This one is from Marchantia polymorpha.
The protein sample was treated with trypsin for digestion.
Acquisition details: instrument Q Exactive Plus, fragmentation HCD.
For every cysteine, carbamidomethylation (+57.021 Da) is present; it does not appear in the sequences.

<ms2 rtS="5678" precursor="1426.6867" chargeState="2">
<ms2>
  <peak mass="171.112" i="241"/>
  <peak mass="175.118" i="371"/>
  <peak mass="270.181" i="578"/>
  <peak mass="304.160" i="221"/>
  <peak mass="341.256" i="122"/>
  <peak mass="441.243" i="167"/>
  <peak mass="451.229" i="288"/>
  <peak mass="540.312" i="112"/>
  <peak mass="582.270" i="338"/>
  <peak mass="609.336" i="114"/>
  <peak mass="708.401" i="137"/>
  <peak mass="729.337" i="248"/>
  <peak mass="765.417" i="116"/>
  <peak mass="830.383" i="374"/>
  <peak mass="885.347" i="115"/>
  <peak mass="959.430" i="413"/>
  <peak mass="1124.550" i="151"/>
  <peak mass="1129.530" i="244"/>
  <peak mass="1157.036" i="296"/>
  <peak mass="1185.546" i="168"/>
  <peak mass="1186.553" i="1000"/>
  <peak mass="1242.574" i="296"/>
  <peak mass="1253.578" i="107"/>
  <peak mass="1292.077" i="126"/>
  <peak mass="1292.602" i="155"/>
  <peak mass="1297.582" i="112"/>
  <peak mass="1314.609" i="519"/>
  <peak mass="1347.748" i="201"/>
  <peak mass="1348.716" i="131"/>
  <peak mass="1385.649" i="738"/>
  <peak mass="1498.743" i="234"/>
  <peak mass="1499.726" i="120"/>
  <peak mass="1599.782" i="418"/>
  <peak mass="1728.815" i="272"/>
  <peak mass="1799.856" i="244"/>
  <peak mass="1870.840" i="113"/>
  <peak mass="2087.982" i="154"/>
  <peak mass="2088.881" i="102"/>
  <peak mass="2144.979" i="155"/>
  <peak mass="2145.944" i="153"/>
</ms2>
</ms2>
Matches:
1) VAVVGGGPAGGCAAETLAQGGIETFMFER 0.99
Chemical formula: C123H194N34O40S2
Calculated monoisotopic mass: 2851.3633 Da
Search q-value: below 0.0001
Observed mass: 2851.359 Da
Residues the ladder does not order: V1-A2, P8-A9, G11-A13, G21-I22
Identified fragments: 1186.553 y10; 1385.649 y12; 270.181 b3; 1314.609 y11; 1599.782 y14; 959.430 y7; 830.383 y6; 175.118 y1; 582.270 y4; 1157.036 y22²⁺; 1242.574 y25²⁺; 451.229 y3; 1728.815 y15; 729.337 y5; 1799.856 y16; 1129.530 y9; 171.112 b2; 1498.743 y13; 304.160 y2; 1185.546 y23²⁺; 2144.979 y20; 1124.550 b14; 708.401 b9; 765.417 b10; 1297.582 y11-NH3; 540.312 b7; 1253.578 b15